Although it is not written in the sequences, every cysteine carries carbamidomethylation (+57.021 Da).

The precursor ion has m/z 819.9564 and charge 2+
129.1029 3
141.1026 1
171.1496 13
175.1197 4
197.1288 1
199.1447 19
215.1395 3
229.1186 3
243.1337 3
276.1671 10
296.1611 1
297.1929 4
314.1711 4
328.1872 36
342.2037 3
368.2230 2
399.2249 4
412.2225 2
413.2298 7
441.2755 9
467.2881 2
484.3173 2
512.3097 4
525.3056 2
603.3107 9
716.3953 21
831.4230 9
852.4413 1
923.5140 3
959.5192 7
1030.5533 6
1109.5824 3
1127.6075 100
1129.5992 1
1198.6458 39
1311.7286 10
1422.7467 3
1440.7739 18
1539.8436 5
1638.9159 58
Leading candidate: VVEIAPAKDLPTETR
Assignment confidence: 99%
Modifications: none; Theoretical neutral mass: 1637.8988 Da; Precursor error: -0.4 ppm; Explained intensity: 94%; Cleavages seen: 12 of 14; Protein match: Pyruvate carboxylase (SMACR_05967, A0A8S8ZUM7); Location: 261-275; Taxon: Sordaria macrospora; Residues whose order the peaks leave open: P11-E13
Labelled peaks: 171.1496 = a2, 175.1197 = y1, 199.1447 = b2, 215.1395 = int(EI-CO), 229.1186 = int(VE), 243.1337 = int(EI), 276.1671 = y2, 296.1611 = int(EIA-H2O), 297.1929 = int(PAK), 314.1711 = int(EIA), 328.1872 = b3, 342.2037 = int(VEI), 412.2225 = int(PAKD), 441.2755 = b4, 484.3173 = a5, 512.3097 = b5, 525.3056 = int(PAKDL), 603.3107 = y5, 716.3953 = y6, 831.4230 = y7, 923.5140 = b9, 959.5192 = y8, 1030.5533 = y9, 1127.6075 = y10, 1198.6458 = y11, 1311.7286 = y12, 1440.7739 = y13, 1539.8436 = y14, 1638.9159 = prec

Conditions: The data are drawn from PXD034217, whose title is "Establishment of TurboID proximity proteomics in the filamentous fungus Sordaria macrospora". organism=Sordaria macrospora. Sample conditions: material: mycelium; medium: Sordaria Westergaard's medium with 50 nM biotin and 40 mg/L arginine; time: 4 days growth; treatment: biotin boost 10 µM, 30 min; extract: biotin affinity purification (Strep-Tactin). Proteolytic enzyme: trypsin. Mass spectrometer: Q Exactive HF. Fragments with a clear isotope pattern were recalculated as singly charged ions.